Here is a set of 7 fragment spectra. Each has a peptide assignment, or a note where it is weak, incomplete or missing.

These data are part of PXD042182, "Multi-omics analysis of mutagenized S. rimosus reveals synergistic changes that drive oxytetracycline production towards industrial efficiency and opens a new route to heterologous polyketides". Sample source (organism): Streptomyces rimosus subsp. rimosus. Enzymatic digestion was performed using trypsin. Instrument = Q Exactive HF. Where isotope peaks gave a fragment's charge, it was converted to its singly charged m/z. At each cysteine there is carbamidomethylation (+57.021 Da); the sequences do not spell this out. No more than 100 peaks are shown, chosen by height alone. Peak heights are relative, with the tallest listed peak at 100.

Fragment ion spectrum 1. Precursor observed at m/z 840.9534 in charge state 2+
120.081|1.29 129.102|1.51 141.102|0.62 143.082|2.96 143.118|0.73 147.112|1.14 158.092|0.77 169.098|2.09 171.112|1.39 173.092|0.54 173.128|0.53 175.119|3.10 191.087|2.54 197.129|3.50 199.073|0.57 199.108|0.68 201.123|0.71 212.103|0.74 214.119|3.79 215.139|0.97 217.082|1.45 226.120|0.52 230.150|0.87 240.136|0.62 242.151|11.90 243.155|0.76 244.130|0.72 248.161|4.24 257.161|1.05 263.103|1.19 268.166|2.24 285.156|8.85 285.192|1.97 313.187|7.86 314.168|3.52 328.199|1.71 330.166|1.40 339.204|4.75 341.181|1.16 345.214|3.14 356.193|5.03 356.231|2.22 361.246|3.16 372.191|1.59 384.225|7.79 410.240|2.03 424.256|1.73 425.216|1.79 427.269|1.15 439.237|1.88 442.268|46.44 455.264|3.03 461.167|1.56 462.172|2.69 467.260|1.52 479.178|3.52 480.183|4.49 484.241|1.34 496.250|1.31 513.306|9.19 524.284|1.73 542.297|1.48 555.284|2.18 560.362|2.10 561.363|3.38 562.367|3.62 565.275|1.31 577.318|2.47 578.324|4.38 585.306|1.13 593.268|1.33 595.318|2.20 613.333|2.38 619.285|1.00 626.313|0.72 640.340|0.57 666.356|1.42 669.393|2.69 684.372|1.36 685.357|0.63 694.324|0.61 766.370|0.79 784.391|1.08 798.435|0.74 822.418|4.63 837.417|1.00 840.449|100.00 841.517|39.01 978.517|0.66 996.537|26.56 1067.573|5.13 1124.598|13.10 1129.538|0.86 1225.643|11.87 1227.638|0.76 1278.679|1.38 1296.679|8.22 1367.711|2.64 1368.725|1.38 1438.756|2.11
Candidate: no confident match

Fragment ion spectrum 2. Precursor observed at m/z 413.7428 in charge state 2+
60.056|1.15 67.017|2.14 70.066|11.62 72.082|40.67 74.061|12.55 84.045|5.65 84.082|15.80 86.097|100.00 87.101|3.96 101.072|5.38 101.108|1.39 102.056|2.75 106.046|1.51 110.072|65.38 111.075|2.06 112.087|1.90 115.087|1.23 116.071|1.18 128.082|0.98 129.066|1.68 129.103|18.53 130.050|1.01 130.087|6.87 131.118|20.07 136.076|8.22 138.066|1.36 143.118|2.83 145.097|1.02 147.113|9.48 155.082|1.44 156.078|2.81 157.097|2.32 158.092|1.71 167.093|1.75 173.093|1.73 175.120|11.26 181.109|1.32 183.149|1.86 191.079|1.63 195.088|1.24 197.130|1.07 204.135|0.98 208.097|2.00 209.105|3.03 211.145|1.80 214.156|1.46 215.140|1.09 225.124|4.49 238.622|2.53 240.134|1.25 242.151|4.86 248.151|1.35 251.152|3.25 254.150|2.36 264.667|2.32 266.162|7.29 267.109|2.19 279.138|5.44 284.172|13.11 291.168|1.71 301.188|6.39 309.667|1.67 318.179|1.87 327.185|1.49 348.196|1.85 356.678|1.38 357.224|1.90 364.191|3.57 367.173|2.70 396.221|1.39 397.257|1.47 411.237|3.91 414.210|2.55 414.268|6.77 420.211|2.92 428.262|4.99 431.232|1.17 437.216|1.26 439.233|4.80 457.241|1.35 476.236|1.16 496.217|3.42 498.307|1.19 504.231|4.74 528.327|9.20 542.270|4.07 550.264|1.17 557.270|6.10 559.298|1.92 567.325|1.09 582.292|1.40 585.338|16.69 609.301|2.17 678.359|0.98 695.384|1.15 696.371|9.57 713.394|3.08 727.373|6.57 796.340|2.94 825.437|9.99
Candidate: LQSTLHK, probability 0.95
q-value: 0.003
Stretches of unproven order: none
Peak assignments:
| m/z | ion |
|---|---|
| 147.113 | y1 |
| 284.172 | y2 |
| 397.257 | y3 |
| 498.307 | y4 |
| 585.338 | y5 |
| 713.394 | y6 |
| 242.151 | b2 |
| 129.103 | y1-H2O |
| 130.087 | y1-NH3 |
| 266.162 | y2-H2O |
| 567.325 | y5-H2O |
| 695.384 | y6-H2O |
| 696.371 | y6-NH3 |
| 348.196 | y6-H2O 2+ |
| 225.124 | b2-NH3 |
| 214.156 | a2 |
| 301.188 | a3 |
| 197.130 | TL-H2O internal |
| 215.140 | TL internal |
| 251.152 | LH internal |
| 439.233 | STLH internal |
| 74.061 | immonium T |
| 84.045 | immonium Q-NH3 |
| 84.082 | immonium K-NH3 |
| 86.097 | immonium L/I |
| 101.072 | immonium Q |
| 101.108 | immonium K |
| 110.072 | immonium H |
| 87.101 | immonium L/I isotope |
| 111.075 | immonium H isotope |

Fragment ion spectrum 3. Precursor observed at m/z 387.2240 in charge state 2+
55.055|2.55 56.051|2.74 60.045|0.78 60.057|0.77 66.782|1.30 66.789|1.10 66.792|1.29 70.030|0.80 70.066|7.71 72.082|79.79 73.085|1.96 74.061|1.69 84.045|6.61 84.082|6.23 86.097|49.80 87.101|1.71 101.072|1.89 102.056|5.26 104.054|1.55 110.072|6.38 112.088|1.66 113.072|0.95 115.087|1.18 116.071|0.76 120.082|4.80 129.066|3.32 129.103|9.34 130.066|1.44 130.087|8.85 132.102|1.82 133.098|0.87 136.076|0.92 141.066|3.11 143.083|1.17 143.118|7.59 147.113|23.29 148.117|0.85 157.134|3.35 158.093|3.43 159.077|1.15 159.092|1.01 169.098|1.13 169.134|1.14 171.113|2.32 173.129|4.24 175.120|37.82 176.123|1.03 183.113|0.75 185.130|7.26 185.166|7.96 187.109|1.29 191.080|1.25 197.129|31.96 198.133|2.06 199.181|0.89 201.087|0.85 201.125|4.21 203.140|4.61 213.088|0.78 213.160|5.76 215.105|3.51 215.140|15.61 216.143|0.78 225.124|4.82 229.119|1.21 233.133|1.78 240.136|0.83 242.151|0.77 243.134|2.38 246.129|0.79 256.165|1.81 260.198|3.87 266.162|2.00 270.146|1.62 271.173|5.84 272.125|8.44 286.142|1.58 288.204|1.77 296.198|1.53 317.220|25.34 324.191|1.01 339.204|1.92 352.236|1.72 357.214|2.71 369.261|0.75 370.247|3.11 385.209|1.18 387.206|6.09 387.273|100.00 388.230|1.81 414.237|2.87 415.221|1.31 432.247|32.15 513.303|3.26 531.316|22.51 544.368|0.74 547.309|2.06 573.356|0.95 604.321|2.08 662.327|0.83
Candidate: ELVDGLK, probability 0.85
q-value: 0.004
Stretches of unproven order: E1-L2
Peak assignments:
| m/z | ion |
|---|---|
| 147.113 | y1 |
| 260.198 | y2 |
| 317.220 | y3 |
| 432.247 | y4 |
| 531.316 | y5 |
| 266.162 | y5 2+ |
| 243.134 | b2 |
| 129.103 | y1-H2O |
| 130.087 | y1-NH3 |
| 414.237 | y4-H2O |
| 415.221 | y4-NH3 |
| 513.303 | y5-H2O |
| 225.124 | b2-H2O |
| 324.191 | b3-H2O |
| 102.056 | a1 |
| 215.140 | a2 |
| 143.118 | GL-CO internal |
| 171.113 | GL internal |
| 185.166 | LV-CO internal |
| 187.109 | VD-CO internal |
| 213.160 | LV internal |
| 215.105 | VD internal |
| 272.125 | VDG internal |
| 286.142 | DGL internal |
| 385.209 | LVDG internal |
| 72.082 | immonium V |
| 84.045 | immonium E-H2O |
| 84.082 | immonium K-NH3 |
| 86.097 | immonium L/I |
| 73.085 | immonium V isotope |
| 87.101 | immonium L/I isotope |
| 148.117 | y1 isotope |
| 216.143 | a2 isotope |

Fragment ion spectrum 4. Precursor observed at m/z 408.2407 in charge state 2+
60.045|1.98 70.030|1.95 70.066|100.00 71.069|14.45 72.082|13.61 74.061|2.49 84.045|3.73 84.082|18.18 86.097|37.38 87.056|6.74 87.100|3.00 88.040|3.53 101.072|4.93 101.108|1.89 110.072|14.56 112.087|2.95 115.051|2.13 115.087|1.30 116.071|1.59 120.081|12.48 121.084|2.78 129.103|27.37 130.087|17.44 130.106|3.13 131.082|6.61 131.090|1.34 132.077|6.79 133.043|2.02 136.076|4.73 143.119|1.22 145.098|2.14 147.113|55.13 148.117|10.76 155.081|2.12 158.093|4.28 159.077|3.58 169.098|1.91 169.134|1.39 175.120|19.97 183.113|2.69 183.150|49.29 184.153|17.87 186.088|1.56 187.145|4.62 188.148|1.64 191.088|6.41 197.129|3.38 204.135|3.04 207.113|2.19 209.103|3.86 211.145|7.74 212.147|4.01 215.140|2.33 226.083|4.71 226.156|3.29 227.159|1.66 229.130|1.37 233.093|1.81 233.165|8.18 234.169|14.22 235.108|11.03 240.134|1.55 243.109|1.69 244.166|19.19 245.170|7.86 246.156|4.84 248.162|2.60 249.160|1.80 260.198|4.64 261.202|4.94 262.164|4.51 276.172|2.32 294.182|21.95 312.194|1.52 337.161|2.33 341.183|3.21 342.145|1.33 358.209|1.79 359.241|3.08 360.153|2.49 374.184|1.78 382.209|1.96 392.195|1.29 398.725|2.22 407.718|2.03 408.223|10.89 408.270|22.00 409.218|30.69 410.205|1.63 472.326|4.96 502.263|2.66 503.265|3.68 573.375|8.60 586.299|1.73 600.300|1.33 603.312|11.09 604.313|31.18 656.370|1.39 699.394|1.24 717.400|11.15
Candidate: NQTLIAR, probability 0.75
Peak assignments:
| m/z | ion |
|---|---|
| 175.120 | y1 |
| 246.156 | y2 |
| 359.241 | y3 |
| 472.326 | y4 |
| 573.375 | y5 |
| 243.109 | b2 |
| 158.093 | y1-NH3 |
| 229.130 | y2-NH3 |
| 226.083 | b2-NH3 |
| 87.056 | a1 |
| 74.061 | immonium T |
| 84.045 | immonium Q-NH3 |
| 86.097 | immonium L/I |
| 101.072 | immonium Q |
| 112.087 | immonium R-NH3 |
| 87.100 | immonium L/I isotope |

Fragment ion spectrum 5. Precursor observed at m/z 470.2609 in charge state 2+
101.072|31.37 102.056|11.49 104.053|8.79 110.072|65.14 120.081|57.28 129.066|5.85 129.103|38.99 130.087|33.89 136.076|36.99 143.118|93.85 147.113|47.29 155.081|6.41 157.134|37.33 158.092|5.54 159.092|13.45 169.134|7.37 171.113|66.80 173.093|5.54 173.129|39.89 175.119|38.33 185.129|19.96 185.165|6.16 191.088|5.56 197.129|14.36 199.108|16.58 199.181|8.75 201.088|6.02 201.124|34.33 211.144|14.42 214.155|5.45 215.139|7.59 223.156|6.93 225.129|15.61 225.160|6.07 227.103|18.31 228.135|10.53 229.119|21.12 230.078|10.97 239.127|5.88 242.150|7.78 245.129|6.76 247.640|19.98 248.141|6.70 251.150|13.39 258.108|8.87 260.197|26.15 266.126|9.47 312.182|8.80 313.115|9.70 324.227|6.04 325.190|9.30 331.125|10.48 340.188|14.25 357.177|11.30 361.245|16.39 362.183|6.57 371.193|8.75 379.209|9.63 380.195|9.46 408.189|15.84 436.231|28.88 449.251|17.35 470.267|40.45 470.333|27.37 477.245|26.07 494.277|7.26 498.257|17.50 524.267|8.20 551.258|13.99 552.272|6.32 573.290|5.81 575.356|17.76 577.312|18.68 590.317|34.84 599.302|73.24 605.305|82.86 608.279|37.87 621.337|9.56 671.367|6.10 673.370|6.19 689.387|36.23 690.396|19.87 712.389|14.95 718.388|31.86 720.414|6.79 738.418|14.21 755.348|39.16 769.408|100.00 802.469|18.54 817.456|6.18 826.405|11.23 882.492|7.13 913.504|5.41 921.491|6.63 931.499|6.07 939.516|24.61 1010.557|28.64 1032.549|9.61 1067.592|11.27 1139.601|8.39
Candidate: none found

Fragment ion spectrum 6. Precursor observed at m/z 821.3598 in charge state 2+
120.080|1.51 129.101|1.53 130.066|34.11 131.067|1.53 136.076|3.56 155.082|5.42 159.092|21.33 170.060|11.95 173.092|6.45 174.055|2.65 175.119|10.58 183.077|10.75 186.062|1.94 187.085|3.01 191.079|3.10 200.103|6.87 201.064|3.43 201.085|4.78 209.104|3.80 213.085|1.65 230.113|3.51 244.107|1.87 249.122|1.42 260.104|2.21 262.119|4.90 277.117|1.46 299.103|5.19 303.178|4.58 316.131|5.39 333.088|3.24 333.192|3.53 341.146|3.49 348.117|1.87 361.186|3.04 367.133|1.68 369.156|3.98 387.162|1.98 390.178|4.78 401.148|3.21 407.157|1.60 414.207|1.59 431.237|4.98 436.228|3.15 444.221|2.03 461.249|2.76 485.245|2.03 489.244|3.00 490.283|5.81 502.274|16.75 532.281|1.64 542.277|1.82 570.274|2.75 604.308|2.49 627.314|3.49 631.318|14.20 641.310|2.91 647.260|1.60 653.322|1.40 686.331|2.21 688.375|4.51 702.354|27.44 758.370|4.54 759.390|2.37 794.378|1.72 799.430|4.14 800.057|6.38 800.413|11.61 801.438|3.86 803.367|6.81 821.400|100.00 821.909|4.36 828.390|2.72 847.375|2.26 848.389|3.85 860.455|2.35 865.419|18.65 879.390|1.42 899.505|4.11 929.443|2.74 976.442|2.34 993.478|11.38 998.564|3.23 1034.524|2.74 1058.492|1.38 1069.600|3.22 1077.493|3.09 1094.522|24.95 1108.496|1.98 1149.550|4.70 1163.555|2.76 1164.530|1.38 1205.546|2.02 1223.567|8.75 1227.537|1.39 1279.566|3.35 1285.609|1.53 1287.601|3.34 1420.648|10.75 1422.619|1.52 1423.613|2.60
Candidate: no confident match

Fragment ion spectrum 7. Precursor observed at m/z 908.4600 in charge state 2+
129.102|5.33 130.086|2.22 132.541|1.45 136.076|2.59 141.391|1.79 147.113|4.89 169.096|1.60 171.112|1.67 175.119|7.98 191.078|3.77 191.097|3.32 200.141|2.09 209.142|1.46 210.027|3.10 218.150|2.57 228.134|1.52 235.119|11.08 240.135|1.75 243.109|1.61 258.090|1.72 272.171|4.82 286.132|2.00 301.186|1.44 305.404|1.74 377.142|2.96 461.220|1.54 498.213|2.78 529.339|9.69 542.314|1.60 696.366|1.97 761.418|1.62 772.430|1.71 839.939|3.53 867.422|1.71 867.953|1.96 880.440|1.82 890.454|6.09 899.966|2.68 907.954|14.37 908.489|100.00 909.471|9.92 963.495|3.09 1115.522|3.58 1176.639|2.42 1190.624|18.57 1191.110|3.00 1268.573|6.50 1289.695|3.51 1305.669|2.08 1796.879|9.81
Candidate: unassigned